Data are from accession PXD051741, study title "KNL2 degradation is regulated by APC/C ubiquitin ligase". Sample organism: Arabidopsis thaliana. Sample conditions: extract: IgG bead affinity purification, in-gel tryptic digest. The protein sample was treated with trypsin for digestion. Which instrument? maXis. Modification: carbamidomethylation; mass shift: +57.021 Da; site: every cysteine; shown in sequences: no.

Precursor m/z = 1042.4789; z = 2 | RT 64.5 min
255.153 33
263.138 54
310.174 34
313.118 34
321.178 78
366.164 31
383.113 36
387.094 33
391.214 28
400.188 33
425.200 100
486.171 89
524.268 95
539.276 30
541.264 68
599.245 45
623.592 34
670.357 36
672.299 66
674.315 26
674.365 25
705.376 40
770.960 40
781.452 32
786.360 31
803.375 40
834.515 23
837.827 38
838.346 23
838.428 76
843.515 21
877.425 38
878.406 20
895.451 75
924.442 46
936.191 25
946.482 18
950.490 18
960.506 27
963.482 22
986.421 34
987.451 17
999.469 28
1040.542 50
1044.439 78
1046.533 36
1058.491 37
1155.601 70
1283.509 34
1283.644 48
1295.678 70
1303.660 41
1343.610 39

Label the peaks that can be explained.
  425.200 y3
  524.268 y4
  1283.644 y10
  599.245 b5
  877.425 y7-H2O
  310.174 y2
  387.094 b3
  878.406 y7-NH3

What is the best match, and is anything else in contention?
[-17.0265]-QDCVLDSQLFEEIVDYK
Match confidence: 99%